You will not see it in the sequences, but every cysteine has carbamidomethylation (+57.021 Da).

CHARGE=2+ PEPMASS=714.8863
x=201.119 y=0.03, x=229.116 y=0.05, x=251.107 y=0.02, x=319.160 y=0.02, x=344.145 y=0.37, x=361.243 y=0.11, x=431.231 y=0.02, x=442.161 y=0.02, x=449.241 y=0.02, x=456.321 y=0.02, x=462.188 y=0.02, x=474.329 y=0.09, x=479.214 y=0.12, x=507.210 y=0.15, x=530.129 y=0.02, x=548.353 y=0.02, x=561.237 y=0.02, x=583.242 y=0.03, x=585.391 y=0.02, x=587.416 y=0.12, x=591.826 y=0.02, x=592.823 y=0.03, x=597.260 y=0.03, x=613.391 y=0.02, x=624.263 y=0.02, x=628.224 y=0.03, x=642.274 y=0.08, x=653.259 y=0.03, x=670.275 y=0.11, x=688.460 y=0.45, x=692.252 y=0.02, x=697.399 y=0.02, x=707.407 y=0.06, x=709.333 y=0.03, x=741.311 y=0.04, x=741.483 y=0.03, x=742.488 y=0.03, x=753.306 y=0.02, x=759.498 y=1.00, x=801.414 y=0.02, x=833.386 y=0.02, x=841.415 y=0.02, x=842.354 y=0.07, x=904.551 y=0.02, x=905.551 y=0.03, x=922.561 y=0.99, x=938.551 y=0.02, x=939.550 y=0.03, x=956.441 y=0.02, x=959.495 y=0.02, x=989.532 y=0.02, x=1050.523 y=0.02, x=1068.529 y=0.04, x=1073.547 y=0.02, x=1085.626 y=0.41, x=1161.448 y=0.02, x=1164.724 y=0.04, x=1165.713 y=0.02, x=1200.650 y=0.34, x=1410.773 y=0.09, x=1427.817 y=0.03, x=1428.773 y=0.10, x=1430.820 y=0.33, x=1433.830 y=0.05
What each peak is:
759.498 y6
922.561 y7
688.460 y5
1085.626 y8
344.145 b3
1200.650 y9
507.210 b4
479.214 a4
587.416 y4
670.275 b5
361.243 y2
474.329 y3
642.274 a5
842.354 b7
229.116 b2
741.311 b6
1068.529 b9
741.483 y6-H2O
1050.523 b9-H2O
442.161 internal DYY
904.551 y7-H2O
591.826 y9-H2O++
449.241 internal YATL
456.321 y3-H2O
Likeliest peptide: DLDYYATLLK[hydroxyisobutyryl]K
Assignment confidence: 90%
Close rivals: none close
Modifications: hydroxyisobutyrylation on K10 | Calculated monoisotopic mass: 1427.7548 Da | Mass error: +2.3 ppm | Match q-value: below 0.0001 | Species: Mus musculus | Order not shown by the fragments: D1-L2, K10-K11

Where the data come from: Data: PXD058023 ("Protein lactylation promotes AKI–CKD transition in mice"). Sample organism: Mus musculus. Sample details: material: kidney. enzyme=trypsin. Instrument for these spectra: timsTOF Pro. Where isotope peaks gave a fragment's charge, it was converted to its singly charged m/z.